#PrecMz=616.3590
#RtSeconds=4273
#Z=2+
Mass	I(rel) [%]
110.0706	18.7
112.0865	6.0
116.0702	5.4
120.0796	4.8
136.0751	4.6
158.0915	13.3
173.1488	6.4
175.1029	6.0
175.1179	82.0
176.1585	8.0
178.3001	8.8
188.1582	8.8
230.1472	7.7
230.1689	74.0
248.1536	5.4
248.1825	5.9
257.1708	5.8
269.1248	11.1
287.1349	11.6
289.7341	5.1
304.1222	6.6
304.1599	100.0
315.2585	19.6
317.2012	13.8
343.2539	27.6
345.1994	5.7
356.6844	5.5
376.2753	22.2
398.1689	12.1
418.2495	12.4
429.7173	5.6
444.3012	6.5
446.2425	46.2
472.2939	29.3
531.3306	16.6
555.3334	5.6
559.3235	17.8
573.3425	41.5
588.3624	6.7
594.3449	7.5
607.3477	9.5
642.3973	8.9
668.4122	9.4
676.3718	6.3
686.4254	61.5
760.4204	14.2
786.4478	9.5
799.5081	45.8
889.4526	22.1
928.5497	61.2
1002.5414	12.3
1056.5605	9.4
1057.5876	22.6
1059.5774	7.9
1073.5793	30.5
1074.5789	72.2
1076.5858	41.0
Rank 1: (tmt)-LETLLEER (prob. 65%); else (tmt)-IETLIEER (prob. 30%)
Assigned peaks (top candidate): imm. R-17 = 112.09; y1-17 = 158.09; y1 = 175.12; cleaved tag = 230.17; y2-17 = 287.13; y2 = 304.16; a1 = 315.26; b1 = 343.25; a2 = 444.30; b2 = 472.29; b3-18 = 555.33; b3 = 573.34; p-18^2 = 607.35; b4-18 = 668.41; b4 = 686.43; y6 = 760.42; b5 = 799.51; y7 = 889.45; b6 = 928.55; b7 = 1057.59

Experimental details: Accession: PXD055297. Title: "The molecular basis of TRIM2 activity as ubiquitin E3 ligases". The study's record names Homo sapiens and Mus musculus. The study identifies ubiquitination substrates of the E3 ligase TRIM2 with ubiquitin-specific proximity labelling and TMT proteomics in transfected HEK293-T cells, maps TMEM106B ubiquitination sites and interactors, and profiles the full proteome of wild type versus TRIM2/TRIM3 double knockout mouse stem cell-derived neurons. Recorded for this sample: method: TMT isobaric labelling, high pH reversed-phase fractionation, nanoLC-MS/MS DDA; fraction: fraction 11. Proteins were proteolysed with trypsin. Fragment ions were generated by HCD.